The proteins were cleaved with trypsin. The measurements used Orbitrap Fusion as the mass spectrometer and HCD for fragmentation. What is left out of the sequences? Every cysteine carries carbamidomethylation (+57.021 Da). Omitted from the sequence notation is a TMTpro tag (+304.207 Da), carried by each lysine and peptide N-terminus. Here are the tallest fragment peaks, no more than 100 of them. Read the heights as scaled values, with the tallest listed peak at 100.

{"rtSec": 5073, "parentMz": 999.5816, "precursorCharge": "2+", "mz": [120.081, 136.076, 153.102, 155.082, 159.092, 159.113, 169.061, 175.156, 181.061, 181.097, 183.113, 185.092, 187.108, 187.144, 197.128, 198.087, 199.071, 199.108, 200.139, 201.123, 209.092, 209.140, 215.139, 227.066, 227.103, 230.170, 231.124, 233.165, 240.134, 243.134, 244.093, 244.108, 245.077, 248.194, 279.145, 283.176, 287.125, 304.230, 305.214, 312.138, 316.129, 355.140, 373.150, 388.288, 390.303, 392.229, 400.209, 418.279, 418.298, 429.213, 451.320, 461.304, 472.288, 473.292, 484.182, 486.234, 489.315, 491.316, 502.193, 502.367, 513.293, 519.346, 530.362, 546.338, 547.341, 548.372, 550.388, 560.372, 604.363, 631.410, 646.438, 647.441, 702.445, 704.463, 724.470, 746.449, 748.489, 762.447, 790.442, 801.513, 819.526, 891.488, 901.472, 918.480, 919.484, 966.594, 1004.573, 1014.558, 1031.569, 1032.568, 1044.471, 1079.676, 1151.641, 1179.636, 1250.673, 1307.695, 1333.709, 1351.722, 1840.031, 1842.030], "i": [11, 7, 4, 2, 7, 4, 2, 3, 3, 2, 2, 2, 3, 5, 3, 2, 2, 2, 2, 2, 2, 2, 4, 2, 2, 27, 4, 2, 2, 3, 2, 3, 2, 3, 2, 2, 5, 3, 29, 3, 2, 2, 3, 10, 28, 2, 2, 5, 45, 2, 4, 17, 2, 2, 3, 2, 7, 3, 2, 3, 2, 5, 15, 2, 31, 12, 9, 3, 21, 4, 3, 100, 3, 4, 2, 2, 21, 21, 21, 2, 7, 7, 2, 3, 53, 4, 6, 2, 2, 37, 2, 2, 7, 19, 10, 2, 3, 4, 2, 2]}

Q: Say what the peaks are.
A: y2 +KV at 550.388 | y3 +P at 647.441 | y4 +T at 748.489 | y5 +A at 819.526 | y6 +F at 966.594 | y7 +L at 1079.676 | b1 +L at 418.298 | b2 +E at 547.341 | b3 +G at 604.363 | b4 +W at 790.442 | b5 +E at 919.484 | b6 +L at 1032.568 | b7 +F at 1179.636 | b8 +A at 1250.673 | b9 +T at 1351.722 | y5-H2O at 801.513 | b5-H2O at 901.472 | b6-H2O at 1014.558 | b9-H2O at 1333.709 | a1 at 390.303 | a2 at 519.346 | a4 at 762.447 | a5 at 891.488 | a6 at 1004.573 | a7 at 1151.641 | internal-TP-H2O at 181.097 | internal-TP at 199.108 | internal-EL-CO at 215.139 | internal-EL at 243.134 | internal-GW at 244.108 | internal-WE at 316.129 | internal-EGW-H2O at 355.140 | internal-EGW at 373.150 | internal-WEL at 429.213 | internal-GWEL at 486.234 | internal-EGWE at 502.193 | internal-PK-CO at 502.367 | internal-PK at 530.362 | internal-TPK at 631.410 | internal-ATPK at 702.445 | immonium F at 120.081 | immonium W at 159.092 | cleaved tag at 305.214

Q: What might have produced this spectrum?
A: LEGWELFATPKV
Estimated confidence: firm, 99%

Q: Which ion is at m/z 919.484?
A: Assignment for m/z 919.484: b5, i.e. the first 5 residues (LEGWE), charge 1+.

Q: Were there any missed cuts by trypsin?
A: 1, after K11.